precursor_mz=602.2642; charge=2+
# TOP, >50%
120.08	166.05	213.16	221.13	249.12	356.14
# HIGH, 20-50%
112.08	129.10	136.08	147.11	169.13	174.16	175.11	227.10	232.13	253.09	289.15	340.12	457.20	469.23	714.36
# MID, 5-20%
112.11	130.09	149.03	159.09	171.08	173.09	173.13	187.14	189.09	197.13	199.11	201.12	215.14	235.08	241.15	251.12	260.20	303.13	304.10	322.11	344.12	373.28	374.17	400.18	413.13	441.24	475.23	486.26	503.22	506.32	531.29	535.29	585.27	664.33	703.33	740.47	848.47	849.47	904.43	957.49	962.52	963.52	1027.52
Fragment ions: y1 +M(+15.99) 166.05, y2 +S 253.09, y3 +S 340.12, b2 +TF 249.12, y2-CH4SO 189.09, y2-H2O 235.08, y3-H2O 322.11, b4-H2O 475.23, a2 221.13, int(PEE) 356.14, int(FPE) 374.17, int(PEEI) 469.23, int(FPEE) 503.22, F immonium 120.08
Call: TFFPEEISSM(+15.99)
How sure: tentative
Observed mass: 1202.514 Da

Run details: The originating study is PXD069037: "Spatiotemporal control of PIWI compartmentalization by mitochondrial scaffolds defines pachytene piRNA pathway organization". The sample material stems from Mus musculus. Testis lysates immunoprecipitated with anti-ASZ1 or rabbit IgG on Protein A agarose; SDS elution, SP3 trypsin digestion; C18 PepMap 35-min gradient; Q Exactive HF-X, top-10 HCD DDA. Conditions of this sample: material: testis; genotype: wild type; time: adult; extract: immunoprecipitate. Digested with trypsin. Peaks come from MaxQuant's processed lists, in which most multiply charged fragments are given as 1+.